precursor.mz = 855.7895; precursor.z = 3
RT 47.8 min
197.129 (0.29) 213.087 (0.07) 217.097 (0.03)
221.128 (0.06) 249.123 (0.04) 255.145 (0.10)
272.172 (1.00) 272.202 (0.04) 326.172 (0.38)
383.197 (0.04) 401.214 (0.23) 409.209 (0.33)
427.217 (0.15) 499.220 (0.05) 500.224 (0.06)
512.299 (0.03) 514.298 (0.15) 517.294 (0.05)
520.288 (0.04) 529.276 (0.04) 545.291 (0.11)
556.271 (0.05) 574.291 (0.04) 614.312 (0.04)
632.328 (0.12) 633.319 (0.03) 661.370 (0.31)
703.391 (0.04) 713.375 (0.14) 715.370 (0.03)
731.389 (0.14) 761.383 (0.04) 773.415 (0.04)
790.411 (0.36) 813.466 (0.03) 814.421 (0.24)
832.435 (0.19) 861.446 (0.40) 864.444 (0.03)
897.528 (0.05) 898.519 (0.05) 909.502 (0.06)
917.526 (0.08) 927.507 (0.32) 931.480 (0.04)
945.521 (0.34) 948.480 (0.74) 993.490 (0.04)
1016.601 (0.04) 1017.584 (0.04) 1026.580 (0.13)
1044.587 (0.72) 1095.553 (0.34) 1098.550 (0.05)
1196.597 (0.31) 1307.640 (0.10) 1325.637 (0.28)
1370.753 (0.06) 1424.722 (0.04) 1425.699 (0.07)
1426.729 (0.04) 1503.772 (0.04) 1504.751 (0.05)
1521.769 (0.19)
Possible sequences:
1. FFLHSVTLVPVETFSAEFLEPR (near certain)
Formula: C123H181N27O33 | Monoisotopic mass: 2564.3315 Da | Error: +5.9 ppm | Intensity explained: 85% | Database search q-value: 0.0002 | Order not shown by the fragments: F1-H4, P21-R22
Peak identities:
272.172	y2
401.214	y3
514.298	y4
661.370	y5
790.411	y6
861.446	y7
948.480	y8
1095.553	y9
1196.597	y10
1325.637	y11
1424.722	y12
1521.769	y13
761.383	y13^2
545.291	b4
632.328	b5
731.389	b6
832.435	b7
945.521	b8
1044.587	b9
255.145	y2-NH3
1307.640	y11-H2O
1504.751	y13-NH3
614.312	b5-H2O
713.375	b6-H2O
814.421	b7-H2O
927.507	b8-H2O
1026.580	b9-H2O
517.294	a4
703.391	a6
917.526	a8
1016.601	a9
197.129	VP internal
221.128	TF-CO internal
249.123	TF internal
326.172	PVE internal
427.217	PVET internal
574.291	PVETF internal

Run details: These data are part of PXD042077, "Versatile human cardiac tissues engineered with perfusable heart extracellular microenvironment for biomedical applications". The sample was obtained from Sus scrofa domesticus. Conditions of this sample: material: decellularized heart extracellular matrix hydrogel. Protease for the digest: trypsin. MS2 spectra: HCD, acquired on Q Exactive HF.